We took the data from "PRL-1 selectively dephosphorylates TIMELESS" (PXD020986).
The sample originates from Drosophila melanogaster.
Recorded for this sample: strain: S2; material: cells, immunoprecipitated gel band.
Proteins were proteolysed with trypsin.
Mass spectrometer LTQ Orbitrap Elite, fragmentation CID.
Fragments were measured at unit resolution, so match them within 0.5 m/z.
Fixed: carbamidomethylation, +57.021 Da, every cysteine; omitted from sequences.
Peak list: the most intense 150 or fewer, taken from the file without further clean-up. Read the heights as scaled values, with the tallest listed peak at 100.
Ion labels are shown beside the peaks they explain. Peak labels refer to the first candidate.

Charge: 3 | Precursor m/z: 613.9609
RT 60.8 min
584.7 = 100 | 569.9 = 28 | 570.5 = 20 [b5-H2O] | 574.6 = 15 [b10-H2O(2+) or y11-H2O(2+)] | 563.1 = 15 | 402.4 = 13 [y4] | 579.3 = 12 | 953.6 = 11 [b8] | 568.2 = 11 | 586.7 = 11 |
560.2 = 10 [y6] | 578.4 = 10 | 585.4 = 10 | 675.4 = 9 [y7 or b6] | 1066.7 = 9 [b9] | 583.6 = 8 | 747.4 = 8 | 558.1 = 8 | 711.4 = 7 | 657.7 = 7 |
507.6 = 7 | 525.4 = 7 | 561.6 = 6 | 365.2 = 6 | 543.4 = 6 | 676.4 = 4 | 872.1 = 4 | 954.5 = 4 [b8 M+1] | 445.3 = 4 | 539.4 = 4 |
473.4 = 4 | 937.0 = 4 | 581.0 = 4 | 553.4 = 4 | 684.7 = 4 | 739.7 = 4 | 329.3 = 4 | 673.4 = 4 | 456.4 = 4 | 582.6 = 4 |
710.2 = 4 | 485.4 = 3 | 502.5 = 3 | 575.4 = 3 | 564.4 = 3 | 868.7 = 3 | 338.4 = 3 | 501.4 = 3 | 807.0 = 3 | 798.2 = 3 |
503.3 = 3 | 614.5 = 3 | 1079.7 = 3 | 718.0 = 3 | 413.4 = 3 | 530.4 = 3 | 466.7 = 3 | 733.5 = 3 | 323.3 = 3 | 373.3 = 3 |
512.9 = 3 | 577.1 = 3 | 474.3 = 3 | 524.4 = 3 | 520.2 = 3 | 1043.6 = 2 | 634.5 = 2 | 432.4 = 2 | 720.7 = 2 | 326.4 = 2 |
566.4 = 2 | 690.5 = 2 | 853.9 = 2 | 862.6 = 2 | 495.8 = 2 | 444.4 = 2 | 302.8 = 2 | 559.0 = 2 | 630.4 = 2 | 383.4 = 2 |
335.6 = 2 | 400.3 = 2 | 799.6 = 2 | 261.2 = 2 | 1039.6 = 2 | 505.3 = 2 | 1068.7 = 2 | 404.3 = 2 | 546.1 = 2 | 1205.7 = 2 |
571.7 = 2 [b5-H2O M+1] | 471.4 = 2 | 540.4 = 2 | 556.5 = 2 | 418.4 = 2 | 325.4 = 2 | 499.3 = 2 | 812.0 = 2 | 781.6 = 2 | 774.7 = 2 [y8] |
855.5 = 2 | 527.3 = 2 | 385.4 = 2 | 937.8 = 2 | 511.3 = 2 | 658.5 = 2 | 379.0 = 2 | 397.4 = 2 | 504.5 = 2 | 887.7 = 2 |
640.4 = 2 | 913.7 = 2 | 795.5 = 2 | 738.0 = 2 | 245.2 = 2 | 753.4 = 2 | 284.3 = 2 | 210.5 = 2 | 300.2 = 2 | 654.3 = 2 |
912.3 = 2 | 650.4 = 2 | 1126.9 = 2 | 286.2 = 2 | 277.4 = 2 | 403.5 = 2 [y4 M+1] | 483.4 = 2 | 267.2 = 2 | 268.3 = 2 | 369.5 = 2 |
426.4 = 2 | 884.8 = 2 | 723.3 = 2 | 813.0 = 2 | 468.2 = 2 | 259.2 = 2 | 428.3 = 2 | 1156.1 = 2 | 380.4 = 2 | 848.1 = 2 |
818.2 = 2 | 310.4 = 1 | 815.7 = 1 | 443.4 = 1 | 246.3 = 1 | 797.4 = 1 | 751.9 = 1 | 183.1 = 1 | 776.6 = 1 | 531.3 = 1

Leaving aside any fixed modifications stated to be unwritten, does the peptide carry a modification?
No, nothing to report.

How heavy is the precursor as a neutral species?
The m/z less the proton mass (1.00728), all multiplied by 3, is 1838.861 Da.

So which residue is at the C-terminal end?
R, that is, arginine.

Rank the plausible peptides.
{"FPIDDSYDIVDSAGVAR": "99%"}

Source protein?
Collagen alpha-1(IV) chain (Col4a1, P08120), residues 49 to 65 (other genes whose proteins hold it: 1).

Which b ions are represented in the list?
b8 and b9.

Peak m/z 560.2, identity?
The identity of the m/z 560.2 peak is y6: the last 6 residues (SAGVAR), charge 1+.

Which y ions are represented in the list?
y4, y6 and y8.